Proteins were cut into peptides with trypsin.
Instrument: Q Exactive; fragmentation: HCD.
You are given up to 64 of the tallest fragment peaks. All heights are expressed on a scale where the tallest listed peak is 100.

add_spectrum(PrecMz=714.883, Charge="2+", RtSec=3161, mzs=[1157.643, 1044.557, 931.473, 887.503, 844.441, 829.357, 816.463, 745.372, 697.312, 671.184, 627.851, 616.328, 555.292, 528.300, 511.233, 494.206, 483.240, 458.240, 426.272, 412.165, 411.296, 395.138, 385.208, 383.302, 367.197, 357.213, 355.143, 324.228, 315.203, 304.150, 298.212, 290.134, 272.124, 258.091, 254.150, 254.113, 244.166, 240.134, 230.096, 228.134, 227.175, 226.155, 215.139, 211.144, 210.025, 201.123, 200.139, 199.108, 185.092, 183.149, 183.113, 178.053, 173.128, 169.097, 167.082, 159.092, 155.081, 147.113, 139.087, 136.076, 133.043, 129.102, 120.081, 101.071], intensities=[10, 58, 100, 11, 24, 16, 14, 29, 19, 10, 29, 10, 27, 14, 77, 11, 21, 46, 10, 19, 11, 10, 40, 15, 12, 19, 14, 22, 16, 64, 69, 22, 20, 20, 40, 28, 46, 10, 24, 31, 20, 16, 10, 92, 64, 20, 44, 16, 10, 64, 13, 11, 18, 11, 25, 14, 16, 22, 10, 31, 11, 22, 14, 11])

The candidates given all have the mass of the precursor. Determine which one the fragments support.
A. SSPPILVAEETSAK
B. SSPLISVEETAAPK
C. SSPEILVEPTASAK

SSPLISVEETAAPK, listed as B. Compare the matched b and y ions: 4 for A, 12 for B and 4 for C.

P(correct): 99%
Ions assigned: {"931.47": "y9", "1044.56": "y10", "244.17": "y2", "385.21": "b4", "745.37": "y7", "627.85": "y12^2", "254.11": "b3-H2O", "844.44": "y8", "129.10": "y1-H2O", "147.11": "y1", "324.23": "internal PLI", "272.12": "b3", "357.21": "a4", "226.16": "y2-H2O", "315.20": "y3", "367.20": "b4-H2O", "1157.64": "y11", "616.33": "y6", "240.13": "internal AAP"}